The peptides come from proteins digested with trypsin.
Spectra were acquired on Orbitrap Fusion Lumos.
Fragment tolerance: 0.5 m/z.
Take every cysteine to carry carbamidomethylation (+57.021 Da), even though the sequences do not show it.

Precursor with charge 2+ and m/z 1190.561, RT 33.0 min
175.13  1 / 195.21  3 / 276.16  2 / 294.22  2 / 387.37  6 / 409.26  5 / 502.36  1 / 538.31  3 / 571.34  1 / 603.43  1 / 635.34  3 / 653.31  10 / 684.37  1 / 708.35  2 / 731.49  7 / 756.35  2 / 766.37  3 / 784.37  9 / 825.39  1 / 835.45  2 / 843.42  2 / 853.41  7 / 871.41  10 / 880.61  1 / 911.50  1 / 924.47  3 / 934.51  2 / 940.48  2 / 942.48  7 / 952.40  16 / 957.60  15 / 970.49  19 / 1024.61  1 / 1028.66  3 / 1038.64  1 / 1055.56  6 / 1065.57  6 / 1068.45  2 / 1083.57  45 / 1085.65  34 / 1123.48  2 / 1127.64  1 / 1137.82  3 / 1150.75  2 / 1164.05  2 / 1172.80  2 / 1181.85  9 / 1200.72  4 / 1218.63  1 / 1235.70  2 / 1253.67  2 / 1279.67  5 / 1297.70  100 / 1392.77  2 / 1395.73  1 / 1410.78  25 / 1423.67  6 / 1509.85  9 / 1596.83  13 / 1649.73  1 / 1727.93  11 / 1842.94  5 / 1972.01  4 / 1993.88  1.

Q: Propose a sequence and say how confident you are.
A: HGVDEDMSVIPDGAPEGATDLVR [secure]

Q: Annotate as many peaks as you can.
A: b2 at 195.21, b3 at 294.22, y3 at 387.37, b4 at 409.26, y4 at 502.36, b5 at 538.31, y5 at 603.43, b6-H2O at 635.34, b6 at 653.31, y7 at 731.49, a7 at 756.35, b7-H2O at 766.37, b7 at 784.37, b8-H2O at 853.41, b8 at 871.41, a9 at 942.48, b9-H2O at 952.40, y9 at 957.60, b9 at 970.49, y10 at 1028.66, a10 at 1055.56, b10-H2O at 1065.57, b10 at 1083.57, y11 at 1085.65, p-H2O^2 at 1181.85, y12 at 1200.72, y13-H2O at 1279.67, y13 at 1297.70, y14-H2O at 1392.77, y14 at 1410.78, b14 at 1423.67, y15 at 1509.85, y16 at 1596.83, y17 at 1727.93, y18 at 1842.94, y19 at 1972.01, b20 at 1993.88

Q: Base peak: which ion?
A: m/z 1297.70, ion y13, the last 13 residues (PDGAPEGATDLVR), charge 1+.

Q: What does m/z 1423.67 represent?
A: Ion: b14. m/z: 1423.67. Corresponds to the first 14 residues (HGVDEDMSVIPDGA), charge 1+.

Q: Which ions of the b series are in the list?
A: b2, b3, b4, b5, b6, b7, b8, b9, b10, b14 and b20.

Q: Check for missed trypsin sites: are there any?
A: No missed sites.